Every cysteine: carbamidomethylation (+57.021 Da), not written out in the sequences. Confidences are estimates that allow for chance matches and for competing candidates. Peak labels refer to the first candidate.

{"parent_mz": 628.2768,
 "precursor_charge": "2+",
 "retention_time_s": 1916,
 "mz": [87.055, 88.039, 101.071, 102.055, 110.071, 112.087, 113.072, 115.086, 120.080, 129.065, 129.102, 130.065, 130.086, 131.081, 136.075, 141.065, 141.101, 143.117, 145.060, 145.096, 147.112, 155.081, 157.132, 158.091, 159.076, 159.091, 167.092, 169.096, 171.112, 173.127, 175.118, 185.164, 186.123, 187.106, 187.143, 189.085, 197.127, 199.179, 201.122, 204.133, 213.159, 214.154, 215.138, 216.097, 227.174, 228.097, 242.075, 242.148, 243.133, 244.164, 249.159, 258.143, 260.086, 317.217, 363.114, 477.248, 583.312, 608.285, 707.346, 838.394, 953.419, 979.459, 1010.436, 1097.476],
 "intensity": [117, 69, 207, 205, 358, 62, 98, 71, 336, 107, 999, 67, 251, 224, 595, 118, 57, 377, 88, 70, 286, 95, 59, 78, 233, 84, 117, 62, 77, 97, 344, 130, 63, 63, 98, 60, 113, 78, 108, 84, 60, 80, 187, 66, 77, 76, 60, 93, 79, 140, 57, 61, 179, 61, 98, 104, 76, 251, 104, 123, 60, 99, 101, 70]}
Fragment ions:
y1+ +K 147.112
y3+ +AV 317.217
y4+ +C 477.248
y5+ +M 608.285
y6+ +V 707.346
y7+ +M 838.394
y8+ +D 953.419
y9+ +G 1010.436
y10+ +S 1097.476
b2+ +AS 159.076
y1-H2O+ 129.102
y1-NH3+ 130.086
b2-H2O+ 141.065
b3-H2O+ 228.097
a2+ 131.081
internal SGD-H2O 242.075
internal SGD 260.086
internal MCA 363.114
immonium D 88.039
Call: ASSGDMVMCAVK (prob. 99%)
Calculated monoisotopic mass: 1254.5407 Da
Explained intensity: 38%
Cleavages seen: 9 of 11
Protein match: 60S ribosomal protein L23 (rpl14, B7GDH3)
Species: Phaeodactylum tricornutum
Neutral mass: 1254.539 Da
Residues whose order the peaks leave open: A1-S2, A10-V11

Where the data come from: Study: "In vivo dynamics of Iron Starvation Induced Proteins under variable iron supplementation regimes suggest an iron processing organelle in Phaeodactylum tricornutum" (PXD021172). Organism: Phaeodactylum tricornutum. Sample conditions: material: cells. Enzyme: trypsin. Data were collected on Q Exactive Plus.